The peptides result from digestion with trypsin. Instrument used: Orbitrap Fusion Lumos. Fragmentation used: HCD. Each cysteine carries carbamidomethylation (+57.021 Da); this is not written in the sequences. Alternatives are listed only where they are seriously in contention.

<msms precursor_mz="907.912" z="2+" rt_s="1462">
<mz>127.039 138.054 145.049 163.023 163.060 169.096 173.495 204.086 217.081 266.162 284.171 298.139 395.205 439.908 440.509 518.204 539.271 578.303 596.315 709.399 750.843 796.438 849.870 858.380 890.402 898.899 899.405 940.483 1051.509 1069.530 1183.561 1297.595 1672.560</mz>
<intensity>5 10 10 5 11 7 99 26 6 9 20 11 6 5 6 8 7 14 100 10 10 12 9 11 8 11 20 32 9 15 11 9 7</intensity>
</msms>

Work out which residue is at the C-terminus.
Lysine (K)

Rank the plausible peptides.
VSESDNNEGSSLPSQHK
Match probability: 99%
Other possibilities: none in contention

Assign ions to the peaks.
284.171 [y2 +HK], 596.315 [y5 +PSQ], 709.399 [y6 +L], 796.438 [y7 +S], 940.483 [y9 +GS], 1069.530 [y10 +E], 1183.561 [y11 +N], 1297.595 [y12 +N], 858.380 [y16++], 518.204 [b5], 266.162 [y2-H2O], 395.205 [y3-NH3], 578.303 [y5-H2O], 1051.509 [y10-H2O], 849.870 [y16-NH3++], 169.096 [b2-H2O], 298.139 [b3-H2O], 898.899 [prec-H2O++], 899.405 [prec-NH3++], 217.081 [int(SE)]

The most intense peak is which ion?
m/z 596.315 is labelled y5, which refers to the last 5 residues (PSQHK), charge 1+.

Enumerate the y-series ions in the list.
y2, y5, y6, y7, y9, y10, y11, y12 and y16.